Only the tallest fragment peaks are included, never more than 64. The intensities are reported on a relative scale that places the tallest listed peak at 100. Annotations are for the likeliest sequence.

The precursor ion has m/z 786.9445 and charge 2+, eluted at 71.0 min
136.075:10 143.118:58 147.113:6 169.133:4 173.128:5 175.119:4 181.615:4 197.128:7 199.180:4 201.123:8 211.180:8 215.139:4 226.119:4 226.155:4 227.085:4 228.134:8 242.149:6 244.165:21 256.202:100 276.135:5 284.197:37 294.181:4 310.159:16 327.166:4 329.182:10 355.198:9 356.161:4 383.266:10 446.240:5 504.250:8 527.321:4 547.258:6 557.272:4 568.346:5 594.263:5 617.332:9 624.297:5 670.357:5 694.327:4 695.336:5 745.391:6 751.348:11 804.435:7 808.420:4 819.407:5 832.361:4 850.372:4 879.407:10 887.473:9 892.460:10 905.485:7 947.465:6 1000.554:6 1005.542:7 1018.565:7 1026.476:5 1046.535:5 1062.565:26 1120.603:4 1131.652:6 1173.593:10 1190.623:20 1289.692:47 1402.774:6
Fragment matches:
147.11,y1 +K
244.17,y2 +P
504.25,y4 +ME
617.33,y5 +I
745.39,y6 +Q
892.46,y7 +F
1005.54,y8 +L
1062.57,y9 +G
1190.62,y10 +Q
1289.69,y11 +V
1402.77,y12 +I
284.20,b2 +[Carbamidomethyl]-LI
383.27,b3 +V
568.35,b5 +QG
226.16,y2-18
355.20,y3-18
1173.59,y10-17
143.12,a1
256.20,a2
228.13,int. VQ
242.15,int. QI
276.14,int. FQ
446.24,int. QGLF
Candidate sequences:
1. [Carbamidomethyl]-LIVQGLFQIMEPK: moderate, 80%
Observed mass: 1571.874 Da

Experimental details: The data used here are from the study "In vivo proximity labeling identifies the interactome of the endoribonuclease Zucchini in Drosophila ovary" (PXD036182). The sample originates from Drosophila melanogaster. The sample: material: ovary; genotype: transgenic Zucchini-TurboID; treatment: bait: Zucchini-TurboID; extract: streptavidin-enriched biotinylated peptides. For digestion, trypsin was used. Instrument = Orbitrap Eclipse; fragmentation = HCD.